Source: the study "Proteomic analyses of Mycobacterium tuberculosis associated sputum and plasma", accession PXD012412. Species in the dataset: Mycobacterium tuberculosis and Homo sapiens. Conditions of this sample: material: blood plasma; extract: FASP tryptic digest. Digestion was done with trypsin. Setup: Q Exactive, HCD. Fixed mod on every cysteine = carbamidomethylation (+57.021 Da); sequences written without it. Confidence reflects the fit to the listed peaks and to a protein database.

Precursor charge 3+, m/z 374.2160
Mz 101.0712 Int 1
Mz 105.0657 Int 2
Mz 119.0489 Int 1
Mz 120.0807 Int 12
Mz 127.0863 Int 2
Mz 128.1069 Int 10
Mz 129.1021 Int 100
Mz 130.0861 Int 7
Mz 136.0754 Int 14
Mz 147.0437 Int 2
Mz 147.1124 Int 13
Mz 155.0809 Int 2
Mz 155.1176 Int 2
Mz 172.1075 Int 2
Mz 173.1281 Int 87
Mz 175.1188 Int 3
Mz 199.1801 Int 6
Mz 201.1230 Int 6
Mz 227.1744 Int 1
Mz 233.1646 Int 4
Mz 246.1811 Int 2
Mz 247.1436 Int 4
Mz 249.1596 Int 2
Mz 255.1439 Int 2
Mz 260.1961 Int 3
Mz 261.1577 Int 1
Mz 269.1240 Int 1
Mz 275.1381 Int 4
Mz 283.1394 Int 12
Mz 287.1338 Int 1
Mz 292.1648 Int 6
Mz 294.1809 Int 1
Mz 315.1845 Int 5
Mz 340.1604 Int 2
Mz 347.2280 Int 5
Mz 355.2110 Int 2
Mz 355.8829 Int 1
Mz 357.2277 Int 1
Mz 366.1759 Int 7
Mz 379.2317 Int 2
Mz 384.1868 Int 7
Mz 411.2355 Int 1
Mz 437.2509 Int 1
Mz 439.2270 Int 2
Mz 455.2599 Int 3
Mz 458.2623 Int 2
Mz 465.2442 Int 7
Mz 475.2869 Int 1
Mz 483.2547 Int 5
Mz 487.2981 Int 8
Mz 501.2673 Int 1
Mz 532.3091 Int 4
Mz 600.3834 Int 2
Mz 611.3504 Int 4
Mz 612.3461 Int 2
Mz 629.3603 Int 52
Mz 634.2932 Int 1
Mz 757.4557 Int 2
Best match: SIYKPGQTVK (0.99)
Modifications: none
Chemical formula: C51H85N13O15
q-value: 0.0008
Protein: Alpha-2-macroglobulin (A2M, P01023)
Species: Homo sapiens
Order not fixed by the main ion series: S1-I2
Peak identities:
101.0712 imm Q
127.0863 int. PG-CO
129.1021 y1-H2O
130.0861 y1-NH3
136.0754 imm Y
147.1124 y1
155.0809 int. PG
173.1281 a2
201.1230 b2
246.1811 y2
269.1240 int. GQT-H2O
283.1394 int. PGQ
287.1338 int. GQT
292.1648 int. YK
315.1845 y6^2
347.2280 y3
379.2317 y7^2
384.1868 int. PGQT
411.2355 int. KPGQ
458.2623 y4-NH3
475.2869 y4
483.2547 int. PGQTV
532.3091 y5
611.3504 y6-H2O
629.3603 y6
757.4557 y7